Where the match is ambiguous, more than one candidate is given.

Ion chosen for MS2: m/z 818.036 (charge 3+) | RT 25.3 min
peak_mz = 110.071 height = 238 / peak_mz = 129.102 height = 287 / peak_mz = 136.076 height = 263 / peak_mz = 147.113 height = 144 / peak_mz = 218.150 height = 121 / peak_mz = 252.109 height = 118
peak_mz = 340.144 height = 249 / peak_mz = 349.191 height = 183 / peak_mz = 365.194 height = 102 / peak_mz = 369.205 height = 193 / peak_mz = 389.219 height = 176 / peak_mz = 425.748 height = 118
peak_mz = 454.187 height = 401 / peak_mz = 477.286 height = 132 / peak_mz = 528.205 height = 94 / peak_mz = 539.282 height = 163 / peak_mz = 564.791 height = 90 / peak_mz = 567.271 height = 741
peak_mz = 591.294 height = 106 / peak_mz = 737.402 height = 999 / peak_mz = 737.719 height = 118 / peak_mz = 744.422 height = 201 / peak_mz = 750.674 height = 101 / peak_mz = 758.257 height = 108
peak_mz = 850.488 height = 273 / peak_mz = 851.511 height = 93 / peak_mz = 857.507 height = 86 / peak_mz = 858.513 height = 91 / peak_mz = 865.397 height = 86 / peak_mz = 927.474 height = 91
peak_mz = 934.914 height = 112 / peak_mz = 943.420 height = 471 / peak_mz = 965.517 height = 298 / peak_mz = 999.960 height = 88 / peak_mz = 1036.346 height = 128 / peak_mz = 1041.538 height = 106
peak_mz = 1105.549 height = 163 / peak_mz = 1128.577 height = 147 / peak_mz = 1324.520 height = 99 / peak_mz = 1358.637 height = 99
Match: AMHNLPSNNDDDYDLPYKMAK
Probability correct: 0.99
Formula: C105H158N28O36S2
Theoretical neutral mass: 2451.0835 Da
Share of listed intensity explained: 81%
Cleavages seen: 14 of 20
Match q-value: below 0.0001
Source protein: Amidohydrolase 3 (Celly_0273, F0RH70)
Species: Cellulophaga lytica
Observed mass: 2451.086 Da
Residues whose order the peaks leave open: A1-M2, P6-N8, N9-D10, P16-Y17
Interpreted peaks:
m/z 110.071: imm H
m/z 129.102: y1-18
m/z 136.076: imm Y
m/z 147.113: y1
m/z 218.150: y2
m/z 252.109: internal HN
m/z 340.144: b3
m/z 349.191: y3
m/z 365.194: internal HNL
m/z 369.205: y6^2
m/z 389.219: internal PYK
m/z 425.748: y7^2
m/z 454.187: b4
m/z 477.286: y4
m/z 528.205: internal PSNND
m/z 564.791: y9^2
m/z 567.271: b5
m/z 591.294: internal PYKMA
m/z 737.402: y6
m/z 750.674: y19^3
m/z 850.488: y7
m/z 865.397: b8
m/z 943.420: y16^2
m/z 965.517: y8
m/z 999.960: y17^2
m/z 1128.577: y9
m/z 1324.520: b12
m/z 1358.637: y11

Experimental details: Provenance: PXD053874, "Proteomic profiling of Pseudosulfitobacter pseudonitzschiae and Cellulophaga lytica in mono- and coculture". Species in the dataset: Cellulophaga lytica and Pseudosulfitobacter pseudonitzschiae. Cleavage enzyme: trypsin. MS instrument: Orbitrap Exploris 480 | fragmentation: HCD.